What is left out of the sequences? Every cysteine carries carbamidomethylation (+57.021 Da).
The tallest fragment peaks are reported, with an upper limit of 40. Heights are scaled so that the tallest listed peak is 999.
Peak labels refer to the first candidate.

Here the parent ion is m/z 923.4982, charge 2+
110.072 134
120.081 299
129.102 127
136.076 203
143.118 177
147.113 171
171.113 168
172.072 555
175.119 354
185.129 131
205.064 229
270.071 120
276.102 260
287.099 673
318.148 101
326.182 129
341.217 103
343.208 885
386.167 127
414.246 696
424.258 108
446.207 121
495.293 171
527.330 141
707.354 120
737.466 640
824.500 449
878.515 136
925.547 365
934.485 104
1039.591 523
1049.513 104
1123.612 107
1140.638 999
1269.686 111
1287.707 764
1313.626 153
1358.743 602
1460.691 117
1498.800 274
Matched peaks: 175.12 y(1), 343.21 y(3), 414.25 y(4), 527.33 y(5), 737.47 y(7), 824.50 y(8), 925.55 y(9), 1039.59 y(10), 1140.64 y(11), 1287.71 y(12), 1358.74 y(13), 171.11 b(2), 341.22 b(4), 326.18 y(3)-NH3, 1123.61 y(11)-NH3, 1269.69 y(12)-H2O, 1498.80 y(15)-CH4SO, 424.26 b(5)-CH4SO, 495.29 b(6)-CH4SO, 143.12 a(2), 185.13 int LA, 205.06 int GM(+15.99), 276.10 int GM(+15.99)A, 318.15 int IGM(+15.99), 120.08 imm(F)
Candidate: GLIGM(+15.99)AFTNTSPLLAPAR
Est. probability: 99%
Next best: nothing close
Modifications: oxidation on M5
Elemental formula: C82H136N22O24S
Error: -0.0 ppm
Matched intensity: 75%
Bonds covered: 13 of 17
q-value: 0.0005
Order not shown by the fragments: G1-L2, I3-G4, P12-L13, P16-A17

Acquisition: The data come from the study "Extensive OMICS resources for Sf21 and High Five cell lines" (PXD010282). Species listed for the study: Spodoptera frugiperda and Trichoplusia ni. Sample details: strain: Sf21; material: cells; extract: tryptic peptides, high pH reversed-phase prefractionated; method: MaxQuant Andromeda peak list, HCD FTMS. The peptides come from proteins digested with trypsin. Fragment peaks have been charge-reduced to 1+ wherever their charge could be determined.